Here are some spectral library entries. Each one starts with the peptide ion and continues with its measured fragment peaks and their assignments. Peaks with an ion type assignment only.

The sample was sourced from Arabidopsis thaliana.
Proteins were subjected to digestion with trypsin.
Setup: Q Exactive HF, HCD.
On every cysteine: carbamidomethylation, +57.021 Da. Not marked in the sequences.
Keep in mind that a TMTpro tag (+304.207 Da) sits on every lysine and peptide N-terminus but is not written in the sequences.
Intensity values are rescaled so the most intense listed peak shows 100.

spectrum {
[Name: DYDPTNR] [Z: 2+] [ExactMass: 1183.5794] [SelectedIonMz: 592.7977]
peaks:
112.087 Th / 3 (immonium R-NH3),
136.076 Th / 2 (immonium Y),
158.092 Th / 4 (y1-NH3+),
171.113 Th / 1 (internal-PT-CO),
175.119 Th / 17 (y1+),
199.108 Th / 2 (internal-PT),
216.098 Th / 1 (internal-TN),
272.135 Th / 5 (y2-NH3+),
289.162 Th / 2 (y2+),
295.139 Th / 1 (internal-PTN-H2O),
305.214 Th / 2 (intact tag),
313.151 Th / 2 (internal-PTN),
373.183 Th / 2 (y3-NH3+),
420.241 Th / 7 (b1+),
469.252 Th / 6 (y4-H2O+),
470.235 Th / 11 (y4-NH3+),
487.262 Th / 100 (y4+),
583.305 Th / 3 (b2+),
585.261 Th / 1 (y5-NH3+),
698.331 Th / 27 (b3+),
765.352 Th / 7 (y6+)
}
Estimated probability: 95%

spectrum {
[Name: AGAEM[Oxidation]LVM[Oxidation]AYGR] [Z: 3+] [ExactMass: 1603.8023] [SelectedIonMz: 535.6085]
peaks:
102.056 Th / 28 (immonium E),
112.087 Th / 5 (immonium R-NH3),
136.076 Th / 29 (immonium Y),
158.093 Th / 12 (y1-NH3+),
175.119 Th / 25 (y1+),
215.114 Th / 9 (y2-NH3+),
232.141 Th / 11 (y2+),
258.109 Th / 7 (internal-GAE),
305.214 Th / 28 (intact tag),
348.257 Th / 4 (a1+),
376.252 Th / 18 (b1+),
378.177 Th / 9 (y3-NH3+),
395.204 Th / 12 (y3+),
433.273 Th / 39 (b2+),
466.241 Th / 30 (y4+),
476.316 Th / 15 (a3+),
504.311 Th / 73 (b3+),
549.279 Th / 76 (y5-CH4SO+),
605.358 Th / 11 (a4+),
613.276 Th / 26 (y5+),
633.353 Th / 100 (b4+),
648.346 Th / 44 (y6-CH4SO+),
712.344 Th / 12 (y6+),
716.389 Th / 19 (b5-CH4SO+),
761.430 Th / 20 (y7-CH4SO+),
780.388 Th / 38 (b5+),
825.429 Th / 5 (y7+),
893.471 Th / 5 (b6+)
}
Estimated probability: 99%

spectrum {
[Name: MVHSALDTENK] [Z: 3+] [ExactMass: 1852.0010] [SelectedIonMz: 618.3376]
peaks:
102.055 Th / 2 (immonium E),
110.072 Th / 100 (immonium H),
159.077 Th / 4 (internal-SA),
199.072 Th / 2 (internal-DT-H2O),
203.103 Th / 2 (internal-TE-CO),
207.088 Th / 3 (internal-HS-H2O),
213.087 Th / 2 (internal-TE-H2O),
217.082 Th / 2 (internal-DT),
225.098 Th / 6 (internal-HS),
229.118 Th / 3 (internal-LD),
231.098 Th / 2 (internal-TE),
237.135 Th / 3 (internal-VH),
272.160 Th / 2 (internal-SAL),
296.136 Th / 2 (internal-HSA),
305.214 Th / 30 (intact tag),
336.695 Th / 55 (b3++),
371.206 Th / 64 (b4-H2O++),
380.211 Th / 55 (b4++),
406.724 Th / 36 (b5-H2O++),
408.260 Th / 6 (a1+),
415.729 Th / 21 (b5++),
436.255 Th / 44 (b1+),
451.320 Th / 38 (y1+),
472.272 Th / 4 (b6++),
507.329 Th / 9 (a2+),
520.780 Th / 5 (b7-H2O++),
529.785 Th / 14 (b7++),
535.324 Th / 93 (b2+),
548.337 Th / 4 (y2-NH3+),
565.364 Th / 29 (y2+),
571.304 Th / 4 (b8-H2O++),
644.388 Th / 6 (a3+),
672.382 Th / 11 (b3+),
676.394 Th / 3 (y3-H2O+),
677.384 Th / 2 (y3-NH3+),
694.405 Th / 11 (y3+),
741.409 Th / 2 (b4-H2O+),
759.414 Th / 5 (b4+),
795.453 Th / 13 (y4+),
830.451 Th / 3 (b5+),
892.470 Th / 3 (y5-H2O+),
893.462 Th / 2 (y5-NH3+),
910.480 Th / 11 (y5+),
1023.568 Th / 4 (y6+),
1058.564 Th / 2 (b7+),
1076.595 Th / 3 (y7-H2O+),
1077.605 Th / 3 (y7-H2O+ isotope),
1078.614 Th / 3 (y7-H2O+ 2nd isotope)
}
Estimated probability: 90%